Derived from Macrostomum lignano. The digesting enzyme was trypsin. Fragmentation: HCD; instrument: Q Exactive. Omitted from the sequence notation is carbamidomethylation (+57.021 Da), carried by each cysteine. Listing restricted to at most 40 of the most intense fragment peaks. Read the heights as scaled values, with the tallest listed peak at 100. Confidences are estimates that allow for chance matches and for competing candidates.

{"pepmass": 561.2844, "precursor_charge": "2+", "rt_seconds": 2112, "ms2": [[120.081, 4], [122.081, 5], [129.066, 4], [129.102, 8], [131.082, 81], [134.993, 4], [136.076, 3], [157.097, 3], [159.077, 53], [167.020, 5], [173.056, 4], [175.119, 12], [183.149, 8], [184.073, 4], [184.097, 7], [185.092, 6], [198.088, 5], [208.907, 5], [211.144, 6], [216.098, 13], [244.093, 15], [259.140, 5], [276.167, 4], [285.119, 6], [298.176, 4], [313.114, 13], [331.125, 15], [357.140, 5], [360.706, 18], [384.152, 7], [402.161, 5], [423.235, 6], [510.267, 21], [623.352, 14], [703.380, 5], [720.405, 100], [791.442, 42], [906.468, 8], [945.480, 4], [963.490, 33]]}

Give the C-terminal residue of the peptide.
R = arginine.

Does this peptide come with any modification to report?
No, there is none to report.

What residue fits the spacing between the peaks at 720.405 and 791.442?
Between the peaks lies a gap of 71.037, matching alanine (A), for which the residue mass is 71.037.

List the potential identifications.
SAGDAPLSFTR
How sure: firm, 99%
Competing matches: none in contention

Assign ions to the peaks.
720.41 -> y6; 131.08 -> a2; 159.08 -> b2; 791.44 -> y7; 963.49 -> y9; 510.27 -> y4; 360.71 -> y6²⁺; 244.09 -> AGD internal; 331.13 -> b4; 623.35 -> y5; 216.10 -> b3; 313.11 -> b4-H2O; 175.12 -> y1; 906.47 -> y8; 183.15 -> PL-CO internal; 384.15 -> b5-H2O; 211.14 -> PL internal; 423.24 -> y3; 198.09 -> b3-H2O; 703.38 -> y6-NH3; 259.14 -> y2-NH3; 402.16 -> b5; 173.06 -> GD internal; 120.08 -> imm(F); 276.17 -> y2; 945.48 -> y9-H2O; 298.18 -> PLS internal; 129.07 -> AG internal

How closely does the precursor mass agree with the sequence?
With a calculated m/z of 561.2829, the error comes to +2.6 ppm.

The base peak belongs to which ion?
m/z 720.405 corresponds to y6, i.e. the last 6 residues (PLSFTR), charge 1+.

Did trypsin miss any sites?
Zero.

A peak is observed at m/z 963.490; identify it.
Ion: y9. m/z: 963.490. Corresponds to the last 9 residues (GDAPLSFTR), charge 1+.